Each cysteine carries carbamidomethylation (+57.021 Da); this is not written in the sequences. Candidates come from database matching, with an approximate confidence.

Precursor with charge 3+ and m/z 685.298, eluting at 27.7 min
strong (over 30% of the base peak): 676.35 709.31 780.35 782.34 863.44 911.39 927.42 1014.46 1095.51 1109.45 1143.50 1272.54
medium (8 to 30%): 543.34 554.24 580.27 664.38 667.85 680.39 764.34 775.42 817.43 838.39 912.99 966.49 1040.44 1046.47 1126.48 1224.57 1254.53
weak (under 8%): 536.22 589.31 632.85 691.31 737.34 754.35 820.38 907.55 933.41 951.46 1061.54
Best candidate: SHNSQEVEESFAEEEFR - firm, 99%
Monoisotopic mass: 2052.8661 Da | Intensity explained: 64% | Bond coverage: 8 of 16 | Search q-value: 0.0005 | Neutral mass: 2052.872 Da | Cleavage: one end was not made by the enzyme
Assignments: 780.35 y6, 709.31 y5, 1014.46 y8, 927.42 y7, 782.34 b7, 1109.45 b10-H2O, 911.39 b8, 1143.50 y9, 1272.54 y10, 580.27 y4, 1126.48 y9-NH3, 554.24 b5, 1040.44 b9, 1254.53 y10-H2O, 764.34 b7-H2O, 691.31 y5-H2O, 754.35 a7

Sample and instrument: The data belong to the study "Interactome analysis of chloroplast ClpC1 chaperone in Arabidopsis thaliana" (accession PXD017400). The sample analysed here came from Arabidopsis thaliana. Sample details: material: rosette leaf, StrepTactin affinity eluate. The digestion used trypsin. Measurements were performed with Q Exactive as the instrument.